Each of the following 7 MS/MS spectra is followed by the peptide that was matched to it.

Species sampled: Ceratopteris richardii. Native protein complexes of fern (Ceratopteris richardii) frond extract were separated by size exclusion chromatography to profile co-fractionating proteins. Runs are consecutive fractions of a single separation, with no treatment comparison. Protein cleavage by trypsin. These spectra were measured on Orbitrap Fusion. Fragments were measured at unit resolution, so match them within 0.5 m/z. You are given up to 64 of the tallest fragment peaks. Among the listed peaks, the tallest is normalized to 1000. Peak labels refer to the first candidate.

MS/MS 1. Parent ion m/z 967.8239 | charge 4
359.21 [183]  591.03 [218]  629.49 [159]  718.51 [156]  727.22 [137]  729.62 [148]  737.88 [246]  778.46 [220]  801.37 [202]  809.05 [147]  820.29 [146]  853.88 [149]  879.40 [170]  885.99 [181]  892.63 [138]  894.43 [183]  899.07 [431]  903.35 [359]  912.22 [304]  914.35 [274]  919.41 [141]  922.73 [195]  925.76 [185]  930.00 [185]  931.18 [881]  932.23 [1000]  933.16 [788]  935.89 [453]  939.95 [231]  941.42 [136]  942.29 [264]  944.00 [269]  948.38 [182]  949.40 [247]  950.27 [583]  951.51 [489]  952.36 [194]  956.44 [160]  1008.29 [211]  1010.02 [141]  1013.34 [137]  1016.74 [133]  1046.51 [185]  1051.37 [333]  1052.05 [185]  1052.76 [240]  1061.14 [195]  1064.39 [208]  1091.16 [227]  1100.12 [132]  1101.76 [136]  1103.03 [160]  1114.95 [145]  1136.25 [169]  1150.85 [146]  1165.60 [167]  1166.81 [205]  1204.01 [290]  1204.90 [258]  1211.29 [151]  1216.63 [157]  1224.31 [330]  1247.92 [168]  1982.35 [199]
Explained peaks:
| m/z | ion |
|---|---|
| 944.00 | y16^2+ |
| 1008.29 | y18^2+ |
| 1166.81 | y21^2+ |
| 1224.31 | y22^2+ |
| 935.89 | y25^3+ |
| 359.21 | b3 |
| 948.38 | b8 |
| 956.44 | b17^2+ |
| 932.23 | b25^3+ |
| 941.42 | y8-H2O |
| 931.18 | b8-NH3 |
| 1051.37 | y28^3+ or b19-H2O^2+ |
Candidates:
* KDDDEDDDDDDEDSDDGAHDSDKDDDDEDSHDEL: 90%
Molecular formula: C144H202N40O86 | Bonds covered: 9 of 33 | Protein match: Calreticulin (KP509_13G021500, A0A8T2TC30)

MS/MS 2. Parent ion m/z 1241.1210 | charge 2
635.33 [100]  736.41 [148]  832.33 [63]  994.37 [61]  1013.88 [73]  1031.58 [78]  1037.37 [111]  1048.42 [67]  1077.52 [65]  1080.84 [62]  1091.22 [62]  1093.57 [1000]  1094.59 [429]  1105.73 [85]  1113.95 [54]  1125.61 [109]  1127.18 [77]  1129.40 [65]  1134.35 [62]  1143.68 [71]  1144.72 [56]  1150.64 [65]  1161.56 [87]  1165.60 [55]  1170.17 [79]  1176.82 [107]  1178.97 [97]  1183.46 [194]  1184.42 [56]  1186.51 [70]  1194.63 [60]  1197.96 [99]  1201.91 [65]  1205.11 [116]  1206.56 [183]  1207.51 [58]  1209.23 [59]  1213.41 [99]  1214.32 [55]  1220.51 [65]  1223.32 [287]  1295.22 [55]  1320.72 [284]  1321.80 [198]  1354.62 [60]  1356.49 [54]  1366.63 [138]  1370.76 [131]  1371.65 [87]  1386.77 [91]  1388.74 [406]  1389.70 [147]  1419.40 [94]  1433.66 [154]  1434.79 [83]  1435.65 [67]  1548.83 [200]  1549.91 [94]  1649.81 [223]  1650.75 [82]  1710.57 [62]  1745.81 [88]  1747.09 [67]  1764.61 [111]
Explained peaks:
| m/z | ion |
|---|---|
| 635.33 | y7 |
| 736.41 | y8 |
| 1093.57 | y11 |
| 1206.56 | y12 |
| 1320.72 | y13 |
| 1433.66 | y14 |
| 1548.83 | y15 |
| 1649.81 | y16 |
| 1127.18 | y22^2+ |
| 1048.42 | b10 |
| 1161.56 | b11 |
| 1388.74 | b13 |
| 1745.81 | b16 |
| 1031.58 | b10-NH3 |
| 1143.68 | b11-H2O |
| 1370.76 | b13-H2O |
| 1094.59 | y11 isotope |
| 1144.72 | b11-H2O isotope |
| 1207.51 | y12 isotope |
| 1321.80 | y13 isotope |
| 1389.70 | b13 isotope |
| 1434.79 | y14 isotope |
| 1549.91 | y15 isotope |
| 1650.75 | y16 isotope |
Candidates:
* VELSSSTQTDINLPFITADSSGAK: 90%
Molecular formula: C106H173N27O41 | Bonds covered: 9 of 23 | Protein match: Uncharacterized protein (KP509_08G030000, A0A8T2UF86)

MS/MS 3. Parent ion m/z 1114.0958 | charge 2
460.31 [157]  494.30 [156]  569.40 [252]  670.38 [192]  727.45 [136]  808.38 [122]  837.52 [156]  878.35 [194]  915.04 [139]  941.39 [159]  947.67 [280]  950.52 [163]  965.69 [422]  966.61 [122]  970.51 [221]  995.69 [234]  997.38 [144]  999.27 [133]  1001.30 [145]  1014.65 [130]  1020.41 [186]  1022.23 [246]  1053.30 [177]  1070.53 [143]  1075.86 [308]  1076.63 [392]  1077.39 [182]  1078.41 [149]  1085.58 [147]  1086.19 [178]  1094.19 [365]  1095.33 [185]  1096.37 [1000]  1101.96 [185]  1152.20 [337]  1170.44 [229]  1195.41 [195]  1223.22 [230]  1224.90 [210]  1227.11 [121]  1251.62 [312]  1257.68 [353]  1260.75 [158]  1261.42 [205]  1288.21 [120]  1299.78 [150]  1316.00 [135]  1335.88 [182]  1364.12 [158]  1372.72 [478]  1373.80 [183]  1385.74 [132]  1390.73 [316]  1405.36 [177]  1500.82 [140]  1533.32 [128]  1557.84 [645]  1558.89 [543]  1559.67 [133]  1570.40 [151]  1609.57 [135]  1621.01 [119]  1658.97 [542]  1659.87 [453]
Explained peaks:
| m/z | ion |
|---|---|
| 460.31 | y4 |
| 950.52 | y8 |
| 1257.68 | y11 |
| 1372.72 | y12 |
| 1500.82 | y13 |
| 1557.84 | y14 |
| 1658.97 | y15 |
| 915.04 | y17^2+ |
| 965.69 | y18^2+ |
| 1022.23 | y19^2+ |
| 569.40 | b6 |
| 670.38 | b7 |
| 727.45 | b8 |
| 970.51 | b10 |
| 1390.73 | b14 |
| 837.52 | y7 or b9-H2O |
| 1373.80 | y12 isotope |
| 1558.89 | y14 isotope |
| 1659.87 | y15 isotope |
Candidates:
* ALITGITGQDGSYLTEFLLSK: 99%
Molecular formula: C101H163N23O33 | Bonds covered: 11 of 20 | Protein match: GDP-mannose 4,6-dehydratase (KP509_34G056900, A0A8T2QK35)

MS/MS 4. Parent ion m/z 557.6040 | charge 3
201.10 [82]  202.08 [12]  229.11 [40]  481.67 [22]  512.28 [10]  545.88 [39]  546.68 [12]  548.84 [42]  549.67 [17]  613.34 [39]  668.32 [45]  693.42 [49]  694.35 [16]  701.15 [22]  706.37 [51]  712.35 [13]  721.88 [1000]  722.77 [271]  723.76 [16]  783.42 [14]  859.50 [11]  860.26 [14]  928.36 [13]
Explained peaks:
| m/z | ion |
|---|---|
| 548.84 | y9^2+ |
| 613.34 | y10^2+ |
| 693.42 | y11^2+ |
| 721.88 | y12^2+ |
| 481.67 | y12^3+ |
| 229.11 | b2 |
| 860.26 | b7 |
| 201.10 | a2 |
Candidates:
* DIGC(+57.02)EWVILGHSER: 90%
Molecular formula: C72H111N21O23S | Bonds covered: 5 of 13 | Protein match: Triosephosphate isomerase, chloroplastic (KP509_11G059200, A0A8T2TTB3)

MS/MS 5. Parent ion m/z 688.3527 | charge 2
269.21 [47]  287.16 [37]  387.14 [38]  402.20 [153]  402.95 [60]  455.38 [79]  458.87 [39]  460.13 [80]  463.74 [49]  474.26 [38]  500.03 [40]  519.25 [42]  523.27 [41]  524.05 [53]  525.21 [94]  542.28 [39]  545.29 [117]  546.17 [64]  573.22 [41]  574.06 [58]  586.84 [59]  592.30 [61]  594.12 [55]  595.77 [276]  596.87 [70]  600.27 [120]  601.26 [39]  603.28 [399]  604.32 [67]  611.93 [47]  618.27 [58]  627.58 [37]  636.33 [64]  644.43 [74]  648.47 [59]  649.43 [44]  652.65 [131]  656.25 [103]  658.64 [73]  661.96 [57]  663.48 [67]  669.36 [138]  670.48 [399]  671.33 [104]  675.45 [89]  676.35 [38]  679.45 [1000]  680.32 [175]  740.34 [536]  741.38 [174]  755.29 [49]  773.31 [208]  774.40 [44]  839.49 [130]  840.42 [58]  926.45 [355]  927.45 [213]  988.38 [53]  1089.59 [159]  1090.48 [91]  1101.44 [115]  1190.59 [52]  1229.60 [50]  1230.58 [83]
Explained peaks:
| m/z | ion |
|---|---|
| 603.28 | y7 |
| 740.34 | y8 |
| 839.49 | y9 |
| 926.45 | y10 |
| 463.74 | y10^2+ |
| 1089.59 | y11 |
| 545.29 | y11^2+ |
| 1190.59 | y12 |
| 595.77 | y12^2+ |
| 652.65 | y13^2+ |
| 287.16 | b3 |
| 636.33 | b6 |
| 773.31 | b7 |
| 988.38 | b10 |
| 1101.44 | b11 |
| 1229.60 | b13 |
| 269.21 | b3-H2O |
| 519.25 | b5-H2O |
| 618.27 | b6-H2O |
| 755.29 | b7-H2O |
| 679.45 | parent-H2O^2+ |
| 604.32 | y7 isotope |
| 741.38 | y8 isotope |
| 774.40 | b7 isotope |
| 840.42 | y9 isotope |
| 927.45 | y10 isotope |
| 1090.48 | y11 isotope |
Candidates:
* ANTYSVHGSALGAK: 99%
Molecular formula: C59H94N18O20 | Bonds covered: 10 of 13 | Protein match: transketolase (KP509_07G039000, A0A8T2UDM8)

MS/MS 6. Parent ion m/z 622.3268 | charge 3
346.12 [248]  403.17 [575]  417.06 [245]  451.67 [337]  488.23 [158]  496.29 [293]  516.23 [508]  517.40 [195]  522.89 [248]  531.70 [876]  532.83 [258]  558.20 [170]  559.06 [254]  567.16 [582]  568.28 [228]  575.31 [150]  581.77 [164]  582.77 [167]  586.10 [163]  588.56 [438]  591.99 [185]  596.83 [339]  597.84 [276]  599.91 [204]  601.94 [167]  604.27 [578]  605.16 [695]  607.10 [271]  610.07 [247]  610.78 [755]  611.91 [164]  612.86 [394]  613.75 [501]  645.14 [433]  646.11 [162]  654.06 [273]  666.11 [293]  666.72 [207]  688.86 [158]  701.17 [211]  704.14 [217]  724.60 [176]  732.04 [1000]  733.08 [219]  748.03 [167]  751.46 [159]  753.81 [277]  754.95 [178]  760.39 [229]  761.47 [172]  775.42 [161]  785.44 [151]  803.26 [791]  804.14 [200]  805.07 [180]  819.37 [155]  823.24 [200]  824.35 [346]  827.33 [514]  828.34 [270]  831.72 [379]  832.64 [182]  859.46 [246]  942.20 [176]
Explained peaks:
| m/z | ion |
|---|---|
| 346.12 | y4 |
| 403.17 | y5 |
| 516.23 | y6 |
| 645.14 | y7 |
| 803.26 | y9 |
| 775.42 | y17^2+ |
| 831.72 | y18^2+ |
| 417.06 | b4 |
| 488.23 | b5 |
| 559.06 | b6 |
| 496.29 | b10^2+ |
| 531.70 | b11^2+ |
| 567.16 | b12^2+ |
| 610.78 | b13^2+ |
| 760.39 | b16^2+ |
| 824.35 | b18^2+ |
| 732.04 | b15^2+ or y8 |
| 517.40 | y6 isotope |
| 646.11 | y7 isotope |
| 804.14 | y9 isotope |
Candidates:
* TTLTAALTM(+15.99)AAASEIGGAAK: 99%
Molecular formula: C78H137N21O29S | Bonds covered: 13 of 19

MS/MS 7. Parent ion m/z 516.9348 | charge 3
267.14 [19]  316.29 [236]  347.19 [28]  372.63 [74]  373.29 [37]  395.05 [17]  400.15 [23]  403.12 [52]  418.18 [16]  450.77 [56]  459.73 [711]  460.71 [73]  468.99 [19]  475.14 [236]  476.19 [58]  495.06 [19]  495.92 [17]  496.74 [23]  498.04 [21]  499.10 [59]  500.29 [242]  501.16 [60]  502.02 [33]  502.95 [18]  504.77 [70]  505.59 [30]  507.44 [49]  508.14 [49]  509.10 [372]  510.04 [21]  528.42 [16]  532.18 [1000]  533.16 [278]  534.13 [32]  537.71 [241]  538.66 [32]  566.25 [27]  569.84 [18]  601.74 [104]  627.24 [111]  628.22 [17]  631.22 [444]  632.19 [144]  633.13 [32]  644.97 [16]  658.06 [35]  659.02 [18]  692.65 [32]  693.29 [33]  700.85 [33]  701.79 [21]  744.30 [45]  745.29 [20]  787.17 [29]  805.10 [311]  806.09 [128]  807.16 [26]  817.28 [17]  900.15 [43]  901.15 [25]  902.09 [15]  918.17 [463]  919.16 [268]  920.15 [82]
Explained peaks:
| m/z | ion |
|---|---|
| 347.19 | y3 |
| 475.14 | y5 |
| 532.18 | y6 |
| 631.22 | y7 |
| 316.29 | y7^2+ |
| 744.30 | y8 |
| 372.63 | y8^2+ |
| 658.06 | b6 |
| 805.10 | b7 |
| 403.12 | b7^2+ |
| 918.17 | b8 |
| 459.73 | b8^2+ |
| 509.10 | b9^2+ |
| 537.71 | b10^2+ |
| 566.25 | b11^2+ |
| 601.74 | b12^2+ |
| 400.15 | y4-H2O |
| 500.29 | b9-H2O^2+ |
| 476.19 | y5 isotope |
| 533.16 | y6 isotope |
| 632.19 | y7 isotope |
| 659.02 | b6 isotope |
| 745.29 | y8 isotope |
| 806.09 | b7 isotope |
| 919.16 | b8 isotope |
Candidates:
* QEDIDGFLVGGASLK: 99%
Molecular formula: C68H109N17O24 | Bonds covered: 7 of 14